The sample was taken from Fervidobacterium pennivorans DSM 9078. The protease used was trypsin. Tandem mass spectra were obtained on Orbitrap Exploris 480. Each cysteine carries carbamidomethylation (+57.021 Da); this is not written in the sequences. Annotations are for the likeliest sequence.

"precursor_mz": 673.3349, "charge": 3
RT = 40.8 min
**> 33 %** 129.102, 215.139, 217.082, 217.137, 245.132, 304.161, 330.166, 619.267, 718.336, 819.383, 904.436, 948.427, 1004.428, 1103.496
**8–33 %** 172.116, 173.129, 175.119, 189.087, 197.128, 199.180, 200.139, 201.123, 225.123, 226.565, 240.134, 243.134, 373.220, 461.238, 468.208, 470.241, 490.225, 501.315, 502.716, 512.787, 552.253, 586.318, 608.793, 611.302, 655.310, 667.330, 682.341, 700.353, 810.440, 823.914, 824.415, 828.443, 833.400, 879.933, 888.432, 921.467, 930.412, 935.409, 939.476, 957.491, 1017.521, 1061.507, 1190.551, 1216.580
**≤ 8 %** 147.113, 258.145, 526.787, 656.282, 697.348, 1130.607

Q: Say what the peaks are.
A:
175.119 → y1
304.161 → y2
490.225 → y4
619.267 → y5
718.336 → y6
819.383 → y7
948.427 → y8
1061.507 → y9
1190.551 → y10
823.914 → y14(2+)
888.432 → y15(2+)
243.134 → b2
700.353 → b6
828.443 → b7
957.491 → b8
930.412 → y8-18
225.123 → b2-18
611.302 → b5-18
682.341 → b6-18
810.440 → b7-18
939.476 → b8-18
470.241 → b8-18(2+)
526.787 → b9-18(2+)
215.139 → a2
667.330 → precursor-18(3+)
173.129 → internal TV-28
200.139 → internal AK
201.123 → internal TV
240.134 → internal EK-18
258.145 → internal EK
330.166 → internal ETV
824.415 → y14(2+) iso1

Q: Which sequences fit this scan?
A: {"EIEKEAKEIETVEADER": 0.99}

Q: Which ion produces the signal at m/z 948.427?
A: What appears at m/z 948.427 is y8, namely the last 8 residues (ETVEADER), charge 1+.

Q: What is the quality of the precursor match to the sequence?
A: By calculation the m/z is 673.3357, which means an error of -1.1 ppm.

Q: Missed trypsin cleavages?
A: After K4 and K7; 2 in total.